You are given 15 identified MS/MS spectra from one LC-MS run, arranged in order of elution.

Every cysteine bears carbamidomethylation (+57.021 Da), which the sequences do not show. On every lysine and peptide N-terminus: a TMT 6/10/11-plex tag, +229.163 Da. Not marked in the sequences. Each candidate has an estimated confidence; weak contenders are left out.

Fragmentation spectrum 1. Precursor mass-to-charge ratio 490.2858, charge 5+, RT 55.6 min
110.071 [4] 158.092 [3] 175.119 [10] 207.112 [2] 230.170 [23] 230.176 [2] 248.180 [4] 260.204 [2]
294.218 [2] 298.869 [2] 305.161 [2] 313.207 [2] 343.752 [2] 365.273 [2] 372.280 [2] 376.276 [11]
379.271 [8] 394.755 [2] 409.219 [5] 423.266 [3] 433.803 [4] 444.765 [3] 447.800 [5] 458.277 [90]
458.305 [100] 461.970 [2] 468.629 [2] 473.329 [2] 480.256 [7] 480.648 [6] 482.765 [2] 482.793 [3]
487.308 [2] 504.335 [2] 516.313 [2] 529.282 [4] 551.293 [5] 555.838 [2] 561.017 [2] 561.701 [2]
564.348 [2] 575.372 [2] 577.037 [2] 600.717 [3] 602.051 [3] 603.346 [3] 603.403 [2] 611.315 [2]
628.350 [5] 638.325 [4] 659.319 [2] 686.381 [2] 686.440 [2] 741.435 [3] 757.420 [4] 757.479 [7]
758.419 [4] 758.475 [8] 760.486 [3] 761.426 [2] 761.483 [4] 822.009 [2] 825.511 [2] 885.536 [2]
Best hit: KVAHSEKPGSTSAASFR, 0.99
Modified residues: only the fixed ones | Chemical formula: C99[13C]12H182N27[15N]3O31 | Backbone bonds with an ion: 10 of 16
Annotation:
110.071: imm H
158.092: y1-NH3
175.119: y1
230.170: intact tag
294.218: b1(2+)
298.869: b4(3+)
305.161: y2-NH3
343.752: b2(2+)
379.271: b3(2+)
409.219: y3
447.800: b4(2+)
480.256: y4
551.293: y5
555.838: b6(2+)
638.325: y6

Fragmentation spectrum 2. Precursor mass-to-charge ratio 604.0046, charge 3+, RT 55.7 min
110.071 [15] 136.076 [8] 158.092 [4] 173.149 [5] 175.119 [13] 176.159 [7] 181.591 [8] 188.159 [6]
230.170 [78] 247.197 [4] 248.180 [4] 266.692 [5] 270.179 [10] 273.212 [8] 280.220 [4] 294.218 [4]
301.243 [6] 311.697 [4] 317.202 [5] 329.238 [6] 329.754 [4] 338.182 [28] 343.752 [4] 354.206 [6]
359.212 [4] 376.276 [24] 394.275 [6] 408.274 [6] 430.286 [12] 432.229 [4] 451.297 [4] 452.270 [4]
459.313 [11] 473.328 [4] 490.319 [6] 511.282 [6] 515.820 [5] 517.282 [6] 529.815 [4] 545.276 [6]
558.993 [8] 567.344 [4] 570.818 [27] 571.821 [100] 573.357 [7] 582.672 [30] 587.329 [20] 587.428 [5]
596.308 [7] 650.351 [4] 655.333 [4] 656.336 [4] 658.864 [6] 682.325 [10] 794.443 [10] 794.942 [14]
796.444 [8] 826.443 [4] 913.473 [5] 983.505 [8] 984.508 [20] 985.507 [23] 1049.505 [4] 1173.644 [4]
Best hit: KVENEDM(+15.99)NK, 0.90
Modified residues: oxidation on M7 | Chemical formula: C68[13C]12H135N16[15N]3O25S | Backbone bonds with an ion: 7 of 8
Annotation:
230.170: intact tag
294.218: b1(2+)
343.752: b2(2+)
376.276: y1
408.274: b3(2+)
490.319: y2
529.815: b5(2+)
573.357: y3-CH4SO
582.672: parent-CH4SO(3+)
587.329: b6(2+)
587.428: b1
1173.644: b6

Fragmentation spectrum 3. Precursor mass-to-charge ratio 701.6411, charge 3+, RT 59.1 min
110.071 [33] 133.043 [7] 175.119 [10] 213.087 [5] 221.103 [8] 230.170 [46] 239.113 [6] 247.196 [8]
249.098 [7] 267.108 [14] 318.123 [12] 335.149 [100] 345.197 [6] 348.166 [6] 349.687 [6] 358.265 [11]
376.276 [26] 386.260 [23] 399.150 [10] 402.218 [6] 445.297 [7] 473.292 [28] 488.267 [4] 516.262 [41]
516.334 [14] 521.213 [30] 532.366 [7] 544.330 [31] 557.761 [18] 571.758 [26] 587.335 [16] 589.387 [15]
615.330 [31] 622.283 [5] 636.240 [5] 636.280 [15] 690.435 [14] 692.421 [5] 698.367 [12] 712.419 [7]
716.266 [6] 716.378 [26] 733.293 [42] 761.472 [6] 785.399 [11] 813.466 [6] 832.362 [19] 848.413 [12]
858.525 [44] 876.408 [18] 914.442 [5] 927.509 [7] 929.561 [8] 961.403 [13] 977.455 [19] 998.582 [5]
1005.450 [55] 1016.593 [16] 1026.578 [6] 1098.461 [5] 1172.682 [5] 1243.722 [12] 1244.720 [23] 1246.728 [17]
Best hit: DGNVTCEHEVPDADCR, 0.99
Modified residues: only the fixed ones | Chemical formula: C80[13C]4H132N25[15N]O33S2 | Backbone bonds with an ion: 14 of 15
Annotation:
110.071: imm H
133.043: imm C(cam)
175.119: y1
213.087: internal PD
230.170: intact tag
239.113: internal EH-CO
249.098: internal EH-H2O
267.108: internal EH
318.123: y2-NH3
335.149: y2
345.197: b1
399.150: internal PDAD
402.218: b2
488.267: a3
516.262: b3
521.213: y4
571.758: b8(2+)
587.335: a4
615.330: b4
636.240: y5
636.280: b9(2+)
698.367: b5-H2O
716.266: y6-NH3
716.378: b5
733.293: y6
832.362: y7
848.413: a6
876.408: b6
961.403: y8
977.455: a7
1005.450: b7
1098.461: y9

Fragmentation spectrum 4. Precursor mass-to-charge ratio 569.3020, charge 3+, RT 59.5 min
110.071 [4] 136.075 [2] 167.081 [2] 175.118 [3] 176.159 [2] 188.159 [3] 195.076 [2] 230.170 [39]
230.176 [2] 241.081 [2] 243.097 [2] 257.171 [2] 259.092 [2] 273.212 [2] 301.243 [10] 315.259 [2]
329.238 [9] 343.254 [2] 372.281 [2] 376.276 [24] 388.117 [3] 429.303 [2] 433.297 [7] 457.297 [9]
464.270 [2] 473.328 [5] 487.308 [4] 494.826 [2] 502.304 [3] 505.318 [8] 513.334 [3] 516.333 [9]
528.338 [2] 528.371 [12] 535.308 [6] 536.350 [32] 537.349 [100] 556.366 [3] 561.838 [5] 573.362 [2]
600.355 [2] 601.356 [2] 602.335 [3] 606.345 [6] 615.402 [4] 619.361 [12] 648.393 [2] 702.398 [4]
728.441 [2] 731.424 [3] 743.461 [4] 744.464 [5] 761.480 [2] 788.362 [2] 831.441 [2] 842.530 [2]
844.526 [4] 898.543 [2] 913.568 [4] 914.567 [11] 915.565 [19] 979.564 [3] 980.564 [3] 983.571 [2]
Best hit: FSAATQDNEHK, 0.90
Modified residues: only the fixed ones | Chemical formula: C68[13C]8H118N18[15N]2O24 | Backbone bonds with an ion: 5 of 10
Annotation:
110.071: imm H
230.170: intact tag
257.171: y2(2+)
376.276: y1
464.270: b2
513.334: y2
535.308: b3
606.345: b4

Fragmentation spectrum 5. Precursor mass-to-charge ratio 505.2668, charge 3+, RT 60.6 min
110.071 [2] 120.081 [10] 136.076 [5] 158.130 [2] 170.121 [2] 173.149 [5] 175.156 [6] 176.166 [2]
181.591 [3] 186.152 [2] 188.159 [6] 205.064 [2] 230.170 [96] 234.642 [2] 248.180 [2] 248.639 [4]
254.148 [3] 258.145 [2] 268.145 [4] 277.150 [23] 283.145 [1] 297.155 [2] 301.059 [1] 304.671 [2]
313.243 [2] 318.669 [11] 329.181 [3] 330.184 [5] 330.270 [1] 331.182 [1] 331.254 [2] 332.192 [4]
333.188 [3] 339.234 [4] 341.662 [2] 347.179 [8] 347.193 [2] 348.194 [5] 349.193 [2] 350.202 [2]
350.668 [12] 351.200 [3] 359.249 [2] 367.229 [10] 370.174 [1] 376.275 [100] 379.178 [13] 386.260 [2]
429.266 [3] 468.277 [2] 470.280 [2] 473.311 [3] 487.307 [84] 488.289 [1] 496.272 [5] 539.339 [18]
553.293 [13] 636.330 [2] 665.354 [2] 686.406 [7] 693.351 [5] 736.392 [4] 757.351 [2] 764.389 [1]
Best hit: HEGM(+15.99)GAFYK, 0.99
Modified residues: oxidation on M4 | Chemical formula: C63[13C]8H106N14[15N]2O18S | Backbone bonds with an ion: 8 of 8
Annotation:
110.071: imm H
120.081: imm F
136.076: imm Y
205.064: internal GM(+15.99)
230.170: intact tag
248.639: b2(2+)
268.145: b3-H2O(2+)
277.150: b3(2+)
339.234: a1
341.662: b4-H2O(2+)
350.668: b4(2+)
359.249: y1-NH3
367.229: b1
370.174: b5-H2O(2+)
376.275: y1
379.178: b5(2+)
468.277: a2
496.272: b2
539.339: y2
553.293: b3
636.330: b4-CH4SO
686.406: y3
693.351: b5-CH4SO
757.351: b5
764.389: b6-CH4SO

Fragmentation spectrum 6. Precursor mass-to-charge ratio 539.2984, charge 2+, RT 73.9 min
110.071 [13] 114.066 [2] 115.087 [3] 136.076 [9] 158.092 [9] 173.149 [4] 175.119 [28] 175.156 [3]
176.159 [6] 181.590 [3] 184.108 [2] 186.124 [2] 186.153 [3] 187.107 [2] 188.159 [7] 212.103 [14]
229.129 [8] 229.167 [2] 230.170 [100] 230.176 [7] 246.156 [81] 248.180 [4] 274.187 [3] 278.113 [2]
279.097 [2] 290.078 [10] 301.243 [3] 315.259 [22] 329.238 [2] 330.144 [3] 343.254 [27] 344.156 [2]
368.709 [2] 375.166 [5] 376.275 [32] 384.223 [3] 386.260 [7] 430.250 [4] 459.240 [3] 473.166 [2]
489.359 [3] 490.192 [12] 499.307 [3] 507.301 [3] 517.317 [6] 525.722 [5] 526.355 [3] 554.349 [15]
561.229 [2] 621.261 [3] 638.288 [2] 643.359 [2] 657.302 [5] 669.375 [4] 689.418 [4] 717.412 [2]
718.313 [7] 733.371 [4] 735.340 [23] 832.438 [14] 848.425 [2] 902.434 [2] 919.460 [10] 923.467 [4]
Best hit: LPNYDAR, 0.99
Modified residues: only the fixed ones | Chemical formula: C45[13C]4H77N12[15N]O14 | Backbone bonds with an ion: 6 of 6
Annotation:
136.076: imm Y
158.092: y1-NH3
175.119: y1
184.108: internal PN-CO
212.103: internal PN
229.129: y2-NH3
230.170: intact tag
246.156: y2
278.113: internal NY
279.097: internal YD
315.259: a1
343.254: b1
344.156: y3-NH3
375.166: internal PNY
490.192: internal PNYD
526.355: a3
554.349: b3
561.229: internal PNYDA
621.261: y5-NH3
638.288: y5
689.418: a4
717.412: b4
718.313: y6-NH3
735.340: y6
832.438: b5

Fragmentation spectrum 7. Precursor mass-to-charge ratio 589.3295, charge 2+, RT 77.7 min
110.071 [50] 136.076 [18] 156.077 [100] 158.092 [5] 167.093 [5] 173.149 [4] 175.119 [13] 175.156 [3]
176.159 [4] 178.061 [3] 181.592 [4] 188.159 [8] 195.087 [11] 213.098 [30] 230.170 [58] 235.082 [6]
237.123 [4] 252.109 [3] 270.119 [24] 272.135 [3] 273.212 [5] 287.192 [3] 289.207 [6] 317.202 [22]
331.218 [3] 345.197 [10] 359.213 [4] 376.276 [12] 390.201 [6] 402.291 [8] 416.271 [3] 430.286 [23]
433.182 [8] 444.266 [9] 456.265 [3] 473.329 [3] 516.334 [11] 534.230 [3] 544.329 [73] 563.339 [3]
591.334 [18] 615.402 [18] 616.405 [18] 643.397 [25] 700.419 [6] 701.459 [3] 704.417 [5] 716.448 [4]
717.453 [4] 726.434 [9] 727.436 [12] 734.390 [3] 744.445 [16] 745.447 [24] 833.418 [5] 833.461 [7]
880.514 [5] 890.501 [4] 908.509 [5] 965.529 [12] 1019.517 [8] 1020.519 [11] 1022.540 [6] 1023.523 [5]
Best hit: DVFIQGNR, 0.90
Modified residues: only the fixed ones | Chemical formula: C49[13C]4H85N14[15N]O15 | Backbone bonds with an ion: 5 of 7
Annotation:
158.092: y1-NH3
175.119: y1
230.170: intact tag
272.135: y2-NH3
317.202: a1
345.197: b1
416.271: a2
444.266: b2
563.339: a3
591.334: b3
704.417: b4
734.390: y6
833.461: y7

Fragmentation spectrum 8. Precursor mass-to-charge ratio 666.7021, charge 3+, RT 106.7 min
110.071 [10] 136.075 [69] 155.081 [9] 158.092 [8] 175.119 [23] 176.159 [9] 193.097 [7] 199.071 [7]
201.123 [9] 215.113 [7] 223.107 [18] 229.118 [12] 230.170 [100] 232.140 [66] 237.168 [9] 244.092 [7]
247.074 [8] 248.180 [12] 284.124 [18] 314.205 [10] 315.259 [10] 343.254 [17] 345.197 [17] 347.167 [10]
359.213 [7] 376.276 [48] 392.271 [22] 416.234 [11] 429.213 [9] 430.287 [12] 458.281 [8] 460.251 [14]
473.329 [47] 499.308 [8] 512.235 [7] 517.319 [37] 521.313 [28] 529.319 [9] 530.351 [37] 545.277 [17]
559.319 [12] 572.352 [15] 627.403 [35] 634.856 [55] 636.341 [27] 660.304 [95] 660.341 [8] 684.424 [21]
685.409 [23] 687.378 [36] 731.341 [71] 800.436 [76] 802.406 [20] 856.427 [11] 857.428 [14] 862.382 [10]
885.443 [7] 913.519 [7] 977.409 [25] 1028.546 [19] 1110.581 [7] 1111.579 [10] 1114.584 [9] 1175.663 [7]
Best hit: ISSPADLDASGAGPGPK, 0.99
Modified residues: only the fixed ones | Chemical formula: C81[13C]8H146N20[15N]2O29 | Backbone bonds with an ion: 12 of 16
Annotation:
230.170: intact tag
237.168: y2(2+)
284.124: internal PAD
314.205: y4(2+)
315.259: a1
343.254: b1
376.276: y1
430.287: b2
473.329: y2
499.308: b3-H2O
512.235: internal PADLD
517.319: b3
530.351: y3
627.403: y4
684.424: y5
685.409: b5
800.436: b6
913.519: b7
1028.546: b8

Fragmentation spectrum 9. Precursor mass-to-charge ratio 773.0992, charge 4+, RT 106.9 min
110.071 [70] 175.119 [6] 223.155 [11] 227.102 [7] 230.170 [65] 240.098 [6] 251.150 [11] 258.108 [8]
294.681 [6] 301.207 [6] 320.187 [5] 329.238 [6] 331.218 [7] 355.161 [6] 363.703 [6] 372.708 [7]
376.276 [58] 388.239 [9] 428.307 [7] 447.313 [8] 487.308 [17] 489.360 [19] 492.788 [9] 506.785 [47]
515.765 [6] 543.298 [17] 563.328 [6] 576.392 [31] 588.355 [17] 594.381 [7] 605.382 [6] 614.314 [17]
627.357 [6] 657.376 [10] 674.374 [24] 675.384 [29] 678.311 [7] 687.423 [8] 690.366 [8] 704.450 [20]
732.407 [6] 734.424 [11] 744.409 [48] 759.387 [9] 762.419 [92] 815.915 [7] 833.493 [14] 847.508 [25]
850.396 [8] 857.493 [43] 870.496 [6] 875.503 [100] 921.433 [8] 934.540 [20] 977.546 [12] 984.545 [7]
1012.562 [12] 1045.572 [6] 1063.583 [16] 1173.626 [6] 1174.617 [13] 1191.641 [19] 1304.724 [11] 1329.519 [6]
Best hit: TPDFCAVSCPPSLVYNHCEHGCPR, 0.90
Modified residues: only the fixed ones | Chemical formula: C128[13C]4H198N37[15N]O40S4 | Backbone bonds with an ion: 7 of 23
Annotation:
110.071: imm H
175.119: y1
230.170: intact tag
331.218: b1
543.298: b3
690.366: b4
850.396: b5
921.433: b6
1329.519: y10
Probable second peptide in the scan: ASVTSSLHIQETEQSLK, charge 3, m/z 772.77; its peaks: y1 376.276, b2 388.239, b3 487.308, y2 489.360, y3 576.392, b4 588.355, b5 675.384, y4 704.450, b6 762.419, y5 833.493, b7 875.503, y6 934.540, b8 1012.562, y7 1063.583, y8 1191.641, y9 1304.724

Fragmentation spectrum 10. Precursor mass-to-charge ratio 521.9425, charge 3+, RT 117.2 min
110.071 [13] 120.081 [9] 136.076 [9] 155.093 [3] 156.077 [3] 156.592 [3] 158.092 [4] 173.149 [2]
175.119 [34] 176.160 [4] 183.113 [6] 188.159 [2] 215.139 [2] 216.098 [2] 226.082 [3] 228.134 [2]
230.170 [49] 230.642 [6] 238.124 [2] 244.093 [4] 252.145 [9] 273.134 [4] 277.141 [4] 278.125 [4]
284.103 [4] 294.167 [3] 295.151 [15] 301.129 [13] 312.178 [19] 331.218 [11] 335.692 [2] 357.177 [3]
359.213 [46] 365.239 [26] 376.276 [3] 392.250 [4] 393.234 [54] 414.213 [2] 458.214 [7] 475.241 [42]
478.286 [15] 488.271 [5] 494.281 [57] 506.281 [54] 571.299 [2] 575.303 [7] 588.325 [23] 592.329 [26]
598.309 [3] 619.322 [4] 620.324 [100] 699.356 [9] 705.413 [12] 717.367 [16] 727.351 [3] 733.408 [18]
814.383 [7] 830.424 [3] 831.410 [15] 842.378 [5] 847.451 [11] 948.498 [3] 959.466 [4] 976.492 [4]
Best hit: EFNLNELYHR, 0.99
Modified residues: only the fixed ones | Chemical formula: C68[13C]4H107N18[15N]O20 | Backbone bonds with an ion: 9 of 9
Annotation:
110.071: imm H
120.081: imm F
136.076: imm Y
156.592: y2(2+)
158.092: y1-NH3
175.119: y1
216.098: internal NE-CO
226.082: internal NE-H2O
228.134: internal NL
230.170: intact tag
238.124: y3(2+)
244.093: internal NE
273.134: internal YH-CO
294.167: y2-H2O
295.151: y2-NH3
301.129: internal YH
312.178: y2
331.218: a1
357.177: internal LNE
359.213: b1
414.213: internal LYH
458.214: y3-NH3
475.241: y3
478.286: a2
488.271: b2-H2O
506.281: b2
571.299: y4-NH3
588.325: y4
592.329: a3
620.324: b3
699.356: y5-H2O
705.413: a4
717.367: y5
733.408: b4
814.383: y6-NH3
830.424: b5-NH3
831.410: y6
847.451: b5
948.498: a6
959.466: b6-NH3
976.492: b6

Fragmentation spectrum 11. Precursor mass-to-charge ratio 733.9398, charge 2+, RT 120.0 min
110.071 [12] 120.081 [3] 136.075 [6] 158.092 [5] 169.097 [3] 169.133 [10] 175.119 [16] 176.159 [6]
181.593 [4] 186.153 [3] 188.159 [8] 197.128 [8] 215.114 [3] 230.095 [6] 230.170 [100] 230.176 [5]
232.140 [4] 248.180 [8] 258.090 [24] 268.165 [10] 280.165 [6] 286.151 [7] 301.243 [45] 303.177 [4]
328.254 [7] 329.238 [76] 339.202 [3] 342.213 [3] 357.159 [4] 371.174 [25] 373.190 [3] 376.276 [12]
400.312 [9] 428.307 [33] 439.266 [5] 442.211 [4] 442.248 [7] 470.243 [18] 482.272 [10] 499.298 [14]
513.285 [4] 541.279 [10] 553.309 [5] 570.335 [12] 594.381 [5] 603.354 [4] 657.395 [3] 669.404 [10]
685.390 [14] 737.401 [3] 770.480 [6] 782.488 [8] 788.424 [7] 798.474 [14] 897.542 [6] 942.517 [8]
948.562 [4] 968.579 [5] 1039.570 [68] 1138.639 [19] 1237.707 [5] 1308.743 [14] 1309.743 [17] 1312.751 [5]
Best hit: VVPCLVAPVAGR, 0.99
Modified residues: only the fixed ones | Chemical formula: C63[13C]4H116N17[15N]O16S | Backbone bonds with an ion: 10 of 11
Annotation:
158.092: y1-NH3
169.097: internal AP
169.133: internal VP-CO
175.119: y1
197.128: internal VP
215.114: y2-NH3
230.095: internal PC-CO
230.170: intact tag
232.140: y2
258.090: internal PC
268.165: internal VAP
286.151: y3-NH3
301.243: a1
303.177: y3
329.238: b1
339.202: internal APVA
357.159: internal VPC
371.174: internal PCL
373.190: internal CLV
400.312: a2
428.307: b2
470.243: internal VPCL
482.272: y5-NH3
499.298: y5
541.279: internal PCLVA
553.309: y6-NH3
570.335: y6
657.395: a4
669.404: y7
685.390: b4
770.480: a5
782.488: y8
798.474: b5
897.542: b6
942.517: y9
968.579: b7
1039.570: y10
1138.639: y11

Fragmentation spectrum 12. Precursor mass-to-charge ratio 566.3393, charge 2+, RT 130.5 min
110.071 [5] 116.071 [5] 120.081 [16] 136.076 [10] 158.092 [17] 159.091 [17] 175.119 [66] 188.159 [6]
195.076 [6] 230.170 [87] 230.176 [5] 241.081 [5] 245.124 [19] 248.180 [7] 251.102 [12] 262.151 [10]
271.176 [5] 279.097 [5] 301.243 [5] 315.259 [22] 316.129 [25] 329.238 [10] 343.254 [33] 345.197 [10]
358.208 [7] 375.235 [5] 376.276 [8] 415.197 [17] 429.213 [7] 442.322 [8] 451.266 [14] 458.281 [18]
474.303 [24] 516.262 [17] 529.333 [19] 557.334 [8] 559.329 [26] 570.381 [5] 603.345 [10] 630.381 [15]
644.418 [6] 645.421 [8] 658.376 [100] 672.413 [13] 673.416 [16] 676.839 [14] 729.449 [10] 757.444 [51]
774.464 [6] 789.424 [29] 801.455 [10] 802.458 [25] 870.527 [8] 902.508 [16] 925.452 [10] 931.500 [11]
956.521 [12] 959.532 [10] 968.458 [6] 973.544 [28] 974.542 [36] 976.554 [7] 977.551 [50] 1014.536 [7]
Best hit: LWEVISR, 0.99
Modified residues: only the fixed ones | Chemical formula: C50[13C]4H87N12[15N]O13 | Backbone bonds with an ion: 6 of 6
Annotation:
158.092: y1-NH3
159.091: imm W
175.119: y1
230.170: intact tag
245.124: y2-NH3
262.151: y2
315.259: a1
316.129: internal WE
343.254: b1
358.208: y3-NH3
375.235: y3
415.197: internal WEV
474.303: y4
529.333: b2
557.334: parent-H2O(2+)
603.345: y5
630.381: a3
658.376: b3
729.449: a4
757.444: b4
789.424: y6
870.527: b5

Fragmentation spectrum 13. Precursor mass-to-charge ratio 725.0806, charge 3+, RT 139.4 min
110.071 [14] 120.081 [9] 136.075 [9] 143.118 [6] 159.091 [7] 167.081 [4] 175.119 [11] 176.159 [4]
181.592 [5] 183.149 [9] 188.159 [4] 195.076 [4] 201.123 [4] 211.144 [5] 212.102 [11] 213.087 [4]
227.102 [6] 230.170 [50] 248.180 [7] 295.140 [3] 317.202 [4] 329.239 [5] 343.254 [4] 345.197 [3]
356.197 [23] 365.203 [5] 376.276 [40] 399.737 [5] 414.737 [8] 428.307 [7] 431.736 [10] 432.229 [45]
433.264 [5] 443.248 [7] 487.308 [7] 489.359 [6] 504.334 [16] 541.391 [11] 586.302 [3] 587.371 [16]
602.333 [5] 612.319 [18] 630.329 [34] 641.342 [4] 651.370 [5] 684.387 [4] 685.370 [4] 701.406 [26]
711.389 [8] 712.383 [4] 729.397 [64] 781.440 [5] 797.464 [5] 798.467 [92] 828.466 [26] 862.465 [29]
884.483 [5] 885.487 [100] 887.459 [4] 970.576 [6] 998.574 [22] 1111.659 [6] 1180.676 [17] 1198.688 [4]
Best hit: SDPTVVGILSIPNM(+15.99)QK, 0.99
Modified residues: oxidation on M14 | Chemical formula: C90[13C]8H167N21[15N]2O29S | Backbone bonds with an ion: 13 of 15
Annotation:
183.149: internal IP-CO
201.123: internal TV
211.144: internal IP
212.102: internal PN
213.087: internal DP
230.170: intact tag
317.202: b1
376.276: y1
399.737: y5-CH4SO(2+)
431.736: y5(2+)
432.229: b2
487.308: y2-NH3
504.334: y2
587.371: y3-CH4SO
602.333: a4
612.319: b4-H2O
630.329: b4
651.370: y3
701.406: a5
711.389: b5-H2O
729.397: b5
798.467: y5-CH4SO
828.466: b6
862.465: y5
885.487: b7
970.576: a8
998.574: b8
1111.659: b9
1180.676: b10-H2O
1198.688: b10

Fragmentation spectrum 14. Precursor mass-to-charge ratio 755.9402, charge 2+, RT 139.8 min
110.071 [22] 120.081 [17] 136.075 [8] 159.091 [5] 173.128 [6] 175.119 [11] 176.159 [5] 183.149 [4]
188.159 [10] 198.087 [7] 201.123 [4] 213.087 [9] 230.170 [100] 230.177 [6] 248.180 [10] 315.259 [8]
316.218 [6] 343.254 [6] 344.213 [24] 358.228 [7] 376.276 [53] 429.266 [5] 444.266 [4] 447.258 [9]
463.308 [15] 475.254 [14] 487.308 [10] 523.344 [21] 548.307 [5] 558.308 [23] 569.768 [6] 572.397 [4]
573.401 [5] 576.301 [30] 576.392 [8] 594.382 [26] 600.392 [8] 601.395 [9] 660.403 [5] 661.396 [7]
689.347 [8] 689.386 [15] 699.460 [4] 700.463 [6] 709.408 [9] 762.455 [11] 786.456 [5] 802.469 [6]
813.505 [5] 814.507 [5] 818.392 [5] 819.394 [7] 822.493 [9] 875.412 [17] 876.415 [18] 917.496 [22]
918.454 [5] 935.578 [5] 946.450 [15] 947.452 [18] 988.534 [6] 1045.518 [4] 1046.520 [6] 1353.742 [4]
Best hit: NMTIIDAFK, 0.99
Modified residues: only the fixed ones | Chemical formula: C63[13C]8H117N13[15N]2O18S | Backbone bonds with an ion: 8 of 8
Annotation:
120.081: imm F
230.170: intact tag
316.218: a1
344.213: b1
376.276: y1
447.258: a2
475.254: b2
523.344: y2
548.307: a3
576.301: b3
594.382: y3
661.396: a4
689.386: b4
709.408: y4
802.469: b5
822.493: y5
917.496: b6
935.578: y6
988.534: b7

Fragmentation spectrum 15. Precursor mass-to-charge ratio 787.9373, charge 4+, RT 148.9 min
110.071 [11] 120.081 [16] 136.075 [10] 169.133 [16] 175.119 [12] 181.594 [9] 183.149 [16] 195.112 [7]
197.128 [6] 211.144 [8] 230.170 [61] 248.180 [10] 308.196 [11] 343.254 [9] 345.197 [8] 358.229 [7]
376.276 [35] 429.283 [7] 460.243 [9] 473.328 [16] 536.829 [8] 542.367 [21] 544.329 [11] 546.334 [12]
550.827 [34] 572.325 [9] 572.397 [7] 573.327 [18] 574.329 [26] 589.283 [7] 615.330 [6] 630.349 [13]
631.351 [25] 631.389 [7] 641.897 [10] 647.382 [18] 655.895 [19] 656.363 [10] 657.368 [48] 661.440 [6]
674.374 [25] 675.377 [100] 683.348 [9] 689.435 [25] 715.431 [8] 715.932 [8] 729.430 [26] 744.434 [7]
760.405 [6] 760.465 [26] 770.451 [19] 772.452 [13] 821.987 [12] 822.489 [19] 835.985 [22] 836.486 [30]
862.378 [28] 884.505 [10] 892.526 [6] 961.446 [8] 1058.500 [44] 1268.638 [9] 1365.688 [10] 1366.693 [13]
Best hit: QQEQKPLFNVIPPIPVGSENWNR, 0.99
Modified residues: only the fixed ones | Chemical formula: C138[13C]8H228N36[15N]2O39 | Backbone bonds with an ion: 13 of 22
Annotation:
120.081: imm F
175.119: y1
230.170: intact tag
308.196: internal IPP
358.229: b1
550.827: b5(2+)
589.283: y4
615.330: b3
647.382: b7-NH3(2+)
655.895: b7(2+)
683.348: y12(2+)
729.430: b8(2+)
835.985: b10(2+)
836.486: b10(2+) M+1
862.378: y7
892.526: b11(2+)
961.446: y8
1058.500: y9
1268.638: y11
1365.688: y12
1366.693: y12 M+1

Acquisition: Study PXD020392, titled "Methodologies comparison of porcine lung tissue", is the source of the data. Species of origin: Sus scrofa domesticus. Experimental condition: material: lung tissue; tmt mix: control and hydrogen sulfide inhalation lung samples; fraction: fraction 4. Protease: trypsin. Instrument: Orbitrap Fusion Lumos, HCD.